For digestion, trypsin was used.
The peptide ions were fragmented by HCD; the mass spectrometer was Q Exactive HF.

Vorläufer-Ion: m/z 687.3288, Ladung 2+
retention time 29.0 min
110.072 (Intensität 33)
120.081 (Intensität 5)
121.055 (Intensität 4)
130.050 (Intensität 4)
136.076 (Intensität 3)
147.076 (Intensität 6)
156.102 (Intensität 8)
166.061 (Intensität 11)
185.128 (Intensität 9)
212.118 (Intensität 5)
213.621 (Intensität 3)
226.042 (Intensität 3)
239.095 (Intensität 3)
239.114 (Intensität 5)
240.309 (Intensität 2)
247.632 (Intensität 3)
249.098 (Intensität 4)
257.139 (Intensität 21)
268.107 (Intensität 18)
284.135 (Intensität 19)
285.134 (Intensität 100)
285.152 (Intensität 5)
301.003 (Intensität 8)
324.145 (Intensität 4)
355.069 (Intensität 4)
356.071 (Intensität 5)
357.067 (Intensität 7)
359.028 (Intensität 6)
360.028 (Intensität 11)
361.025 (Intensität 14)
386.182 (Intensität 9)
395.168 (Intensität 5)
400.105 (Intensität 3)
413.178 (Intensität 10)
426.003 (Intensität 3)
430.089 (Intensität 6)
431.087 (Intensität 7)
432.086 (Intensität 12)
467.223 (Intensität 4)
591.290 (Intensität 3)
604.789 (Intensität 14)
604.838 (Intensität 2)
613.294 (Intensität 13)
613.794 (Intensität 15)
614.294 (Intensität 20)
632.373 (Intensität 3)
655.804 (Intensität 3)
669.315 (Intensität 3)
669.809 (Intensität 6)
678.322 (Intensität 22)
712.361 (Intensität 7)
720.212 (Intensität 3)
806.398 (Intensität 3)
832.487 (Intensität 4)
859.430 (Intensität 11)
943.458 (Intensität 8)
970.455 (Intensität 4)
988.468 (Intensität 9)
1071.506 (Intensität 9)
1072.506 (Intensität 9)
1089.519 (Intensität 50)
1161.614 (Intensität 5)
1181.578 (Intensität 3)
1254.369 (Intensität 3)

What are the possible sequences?
#1 FHTEFVK[Lactyl]EHQ (90%)

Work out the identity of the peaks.
  110.072 imm H
  120.081 imm F
  130.050 y(1)-NH3
  147.076 y(1)
  239.114 internal HT
  257.139 a(2)
  284.135 y(2)
  285.134 b(2)
  386.182 b(3)
  395.168 y(3)-H2O
  413.178 y(3)
  467.223 internal K[Lactyl]EH
  604.789 y(9)-H2O(2+)
  613.294 y(4)
  613.794 y(9)(2+)
  614.294 b(9)(2+)
  678.322 prec-H2O(2+)
  712.361 y(5)
  859.430 y(6)
  943.458 b(7)-H2O
  970.455 y(7)-H2O
  988.468 y(7)
  1071.506 y(8)-H2O
  1072.506 b(8)-H2O
  1089.519 y(8)

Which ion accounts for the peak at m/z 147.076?
The peak at m/z 147.076 is the ion y(1), which here means the last residue (Q), charge 1+.